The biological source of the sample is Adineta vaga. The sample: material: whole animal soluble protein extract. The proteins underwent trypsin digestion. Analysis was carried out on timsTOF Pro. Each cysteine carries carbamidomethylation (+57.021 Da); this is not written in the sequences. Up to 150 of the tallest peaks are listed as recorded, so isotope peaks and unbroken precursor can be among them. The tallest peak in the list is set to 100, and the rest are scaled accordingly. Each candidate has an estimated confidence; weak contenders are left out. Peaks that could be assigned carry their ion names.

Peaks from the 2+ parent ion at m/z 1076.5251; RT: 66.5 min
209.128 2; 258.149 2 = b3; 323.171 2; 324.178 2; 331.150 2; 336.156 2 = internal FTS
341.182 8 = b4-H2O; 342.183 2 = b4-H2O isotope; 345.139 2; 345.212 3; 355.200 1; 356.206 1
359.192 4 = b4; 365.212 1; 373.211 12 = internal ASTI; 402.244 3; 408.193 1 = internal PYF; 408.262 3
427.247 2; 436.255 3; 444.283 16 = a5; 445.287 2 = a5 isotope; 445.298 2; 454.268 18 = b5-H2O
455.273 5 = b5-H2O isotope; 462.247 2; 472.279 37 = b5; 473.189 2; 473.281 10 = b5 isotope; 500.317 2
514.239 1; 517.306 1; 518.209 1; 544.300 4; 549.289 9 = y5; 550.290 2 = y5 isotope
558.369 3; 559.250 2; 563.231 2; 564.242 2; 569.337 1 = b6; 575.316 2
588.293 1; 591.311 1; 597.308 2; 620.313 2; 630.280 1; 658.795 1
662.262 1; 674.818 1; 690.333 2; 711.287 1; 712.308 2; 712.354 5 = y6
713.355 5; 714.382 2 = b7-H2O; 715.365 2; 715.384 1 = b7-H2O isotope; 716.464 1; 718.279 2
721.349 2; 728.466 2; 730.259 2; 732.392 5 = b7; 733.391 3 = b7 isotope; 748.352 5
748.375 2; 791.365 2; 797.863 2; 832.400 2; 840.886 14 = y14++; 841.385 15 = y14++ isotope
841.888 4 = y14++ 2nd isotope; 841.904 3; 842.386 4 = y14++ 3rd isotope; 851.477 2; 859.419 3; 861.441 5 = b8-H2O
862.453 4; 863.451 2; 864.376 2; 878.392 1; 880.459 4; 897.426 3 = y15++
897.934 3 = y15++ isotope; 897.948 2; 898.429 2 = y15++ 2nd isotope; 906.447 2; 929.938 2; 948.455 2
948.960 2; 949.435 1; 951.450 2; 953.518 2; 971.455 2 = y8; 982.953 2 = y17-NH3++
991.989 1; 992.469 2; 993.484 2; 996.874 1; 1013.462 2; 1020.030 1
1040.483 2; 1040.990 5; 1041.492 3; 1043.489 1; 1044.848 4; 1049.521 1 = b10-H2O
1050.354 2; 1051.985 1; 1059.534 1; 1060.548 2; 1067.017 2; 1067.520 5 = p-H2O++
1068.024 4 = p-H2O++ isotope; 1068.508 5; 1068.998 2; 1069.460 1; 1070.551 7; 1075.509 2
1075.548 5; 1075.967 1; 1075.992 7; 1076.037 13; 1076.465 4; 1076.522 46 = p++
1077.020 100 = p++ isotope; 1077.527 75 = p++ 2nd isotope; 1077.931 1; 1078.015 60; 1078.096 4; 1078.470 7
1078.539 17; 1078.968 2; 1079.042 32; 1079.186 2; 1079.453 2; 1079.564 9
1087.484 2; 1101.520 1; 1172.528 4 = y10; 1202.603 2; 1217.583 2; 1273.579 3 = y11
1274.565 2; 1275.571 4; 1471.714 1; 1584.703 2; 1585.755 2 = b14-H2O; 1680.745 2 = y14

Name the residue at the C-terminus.
K = lysine.

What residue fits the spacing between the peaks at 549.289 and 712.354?
For a gap of 163.065, the match is tyrosine (Y), with residue mass 163.063.

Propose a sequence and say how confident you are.
1. VASTIPYFTSNCVYSSIDK (0.99)

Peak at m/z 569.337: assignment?
m/z 569.337, ion b6, the first 6 residues (VASTIP), charge 1+.

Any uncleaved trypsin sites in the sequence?
The peptide contains none.

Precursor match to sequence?
Theory gives m/z 1076.5170; the error is then +7.5 ppm.